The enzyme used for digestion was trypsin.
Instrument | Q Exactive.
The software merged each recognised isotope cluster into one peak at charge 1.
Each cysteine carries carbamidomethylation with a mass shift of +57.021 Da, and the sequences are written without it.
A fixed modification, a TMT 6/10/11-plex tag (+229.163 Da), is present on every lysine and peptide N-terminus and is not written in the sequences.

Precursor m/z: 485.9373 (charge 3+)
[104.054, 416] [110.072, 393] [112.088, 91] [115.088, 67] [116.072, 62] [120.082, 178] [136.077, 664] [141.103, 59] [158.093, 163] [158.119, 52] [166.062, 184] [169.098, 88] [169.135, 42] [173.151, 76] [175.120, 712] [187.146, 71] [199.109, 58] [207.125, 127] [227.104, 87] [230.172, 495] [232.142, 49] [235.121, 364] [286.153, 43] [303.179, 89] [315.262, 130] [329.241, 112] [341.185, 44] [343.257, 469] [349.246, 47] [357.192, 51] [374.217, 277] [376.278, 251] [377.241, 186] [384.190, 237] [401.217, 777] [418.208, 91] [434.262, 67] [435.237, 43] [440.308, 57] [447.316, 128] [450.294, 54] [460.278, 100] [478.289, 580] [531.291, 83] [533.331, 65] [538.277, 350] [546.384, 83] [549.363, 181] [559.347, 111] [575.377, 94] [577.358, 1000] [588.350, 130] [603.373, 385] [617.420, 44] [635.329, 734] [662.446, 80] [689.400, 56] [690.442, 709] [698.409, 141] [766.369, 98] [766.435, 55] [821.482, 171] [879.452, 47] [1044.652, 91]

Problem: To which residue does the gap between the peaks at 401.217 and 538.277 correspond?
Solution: The peaks are 137.060 apart, matching histidine (H) with residue mass 137.059.

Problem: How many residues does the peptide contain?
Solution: It contains 10 residues.

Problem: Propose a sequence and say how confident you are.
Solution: FTVLMPHPER (0.99)

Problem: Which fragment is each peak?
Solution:
immonium M 104.054
immonium H 110.072
immonium R-17 112.088
immonium F 120.082
y1-17 158.093
y1 175.120
PE-28 internal 199.109
PH-28 internal 207.125
PE internal 227.104
tag ion 230.172
PH internal 235.121
y2-18 286.153
a1 349.246
b1 377.241
y3-17 384.190
y3 401.217
a2 450.294
b2-18 460.278
b2 478.289
y4 538.277
a3 549.363
b3-18 559.347
b3 577.358
y5 635.329
a4 662.446
b4 690.442
y6 766.369
b5 821.482
y7 879.452

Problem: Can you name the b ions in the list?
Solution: b1, b2, b3, b4 and b5.

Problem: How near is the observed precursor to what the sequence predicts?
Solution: Referenced to the computed m/z of 485.9375, the error is -0.4 ppm.

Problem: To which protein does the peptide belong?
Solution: Phosphoribosylformylglycinamidine synthase (purL, Q0KBH8), residues 1303 to 1312.